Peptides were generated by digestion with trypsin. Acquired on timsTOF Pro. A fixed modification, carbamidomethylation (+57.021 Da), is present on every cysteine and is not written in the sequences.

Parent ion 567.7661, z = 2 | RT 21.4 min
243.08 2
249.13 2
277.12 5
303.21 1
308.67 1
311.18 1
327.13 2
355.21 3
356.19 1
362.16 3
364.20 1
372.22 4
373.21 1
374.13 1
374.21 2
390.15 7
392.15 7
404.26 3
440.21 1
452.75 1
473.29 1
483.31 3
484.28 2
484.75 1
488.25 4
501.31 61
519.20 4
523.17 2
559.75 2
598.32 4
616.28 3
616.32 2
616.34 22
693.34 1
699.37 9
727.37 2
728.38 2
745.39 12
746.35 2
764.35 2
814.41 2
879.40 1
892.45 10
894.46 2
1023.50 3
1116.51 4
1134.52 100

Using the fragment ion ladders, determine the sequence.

The neutral mass is 1133.518 Da for the 2+ precursor at m/z 567.7661.

Take water plus a proton (19.018) as the start and read the y series from the C-terminus:
y2 303.21: +284.19 = possibly K + R
y3 404.26: +101.05 = T
y4 501.31: +97.05 = P
y5 616.34: +115.03 = D
y6 745.39: +129.05 = E
y7 892.45: +147.06 = F
y8 1023.50: +131.05 = M
Taking the last y ion from MH+ leaves 111.02 = residues not identified by this step

For the b series, read from the N-terminus and start from a proton (1.007):
b? 243.08: +242.07 = residues not identified by this step
b? 390.15: +147.07 = F
b? 519.20: +129.05 = E

Result: <111.02>MFEDPT<284.19>, incomplete where a mass is shown.

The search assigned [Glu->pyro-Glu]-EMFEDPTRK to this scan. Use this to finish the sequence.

111.02: [Glu->pyro-Glu]-E, 111.032 by calculation
284.19: RK, 284.196 by calculation
The peptide's calculated mass is 1133.518 Da.

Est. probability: 0.90
Interpreted peaks:
| m/z | ion |
|---|---|
| 243.08 | b2 |
| 277.12 | int(FE) |
| 303.21 | y2 |
| 308.67 | y5++ |
| 355.21 | int(PTR) |
| 362.16 | a3 |
| 364.20 | y6-H2O++ |
| 374.13 | int(FED-H2O) |
| 390.15 | b3 |
| 392.15 | int(FED) |
| 404.26 | y3 |
| 483.31 | y4-H2O |
| 484.28 | y4-NH3 |
| 501.31 | y4 |
| 519.20 | b4 |
| 598.32 | y5-H2O |
| 616.34 | y5 |
| 727.37 | y6-H2O |
| 745.39 | y6 |
| 892.45 | y7 |
| 1023.50 | y8 |
| 1134.52 | prec |